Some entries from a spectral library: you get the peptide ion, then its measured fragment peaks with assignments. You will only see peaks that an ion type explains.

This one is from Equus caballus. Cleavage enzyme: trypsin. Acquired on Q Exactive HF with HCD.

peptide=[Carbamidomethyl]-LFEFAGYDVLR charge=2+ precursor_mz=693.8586
102.055 13 Imm-E
120.081 100 Imm-F
136.076 44 Imm-Y
143.118 99 a1+
158.093 14 y1-NH3+
171.112 13 b1+
175.119 40 y1+
290.186 33 a2+
318.180 13 b2+
387.270 12 y3+
722.379 16 y6+
793.409 13 y7+
940.492 28 y8+
1069.530 40 y9+
1216.596 23 y10+
How sure: 85%